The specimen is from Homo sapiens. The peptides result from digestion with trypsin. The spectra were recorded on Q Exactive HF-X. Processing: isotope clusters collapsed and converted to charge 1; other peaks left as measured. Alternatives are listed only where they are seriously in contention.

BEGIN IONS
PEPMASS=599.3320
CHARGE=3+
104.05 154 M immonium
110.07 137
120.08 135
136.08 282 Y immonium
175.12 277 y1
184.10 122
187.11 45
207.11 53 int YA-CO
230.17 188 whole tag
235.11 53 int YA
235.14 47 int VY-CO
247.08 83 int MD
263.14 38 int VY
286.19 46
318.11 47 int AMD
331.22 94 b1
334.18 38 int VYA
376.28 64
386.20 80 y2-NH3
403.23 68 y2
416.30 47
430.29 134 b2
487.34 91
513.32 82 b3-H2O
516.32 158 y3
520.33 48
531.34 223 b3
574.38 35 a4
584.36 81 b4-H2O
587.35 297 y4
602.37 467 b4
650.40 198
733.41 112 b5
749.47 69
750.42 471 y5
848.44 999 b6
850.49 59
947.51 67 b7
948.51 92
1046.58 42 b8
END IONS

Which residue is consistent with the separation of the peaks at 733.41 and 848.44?
The peaks are 115.03 apart, matching aspartate (D) with residue mass 115.03.

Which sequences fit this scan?
[TMT6plex]-TVTAMDVVYALK[Succinyl]R [0.90]

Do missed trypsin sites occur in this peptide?
Zero.

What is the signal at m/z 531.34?
Assignment for m/z 531.34: b3, i.e. the first 3 residues (TVT), charge 1+.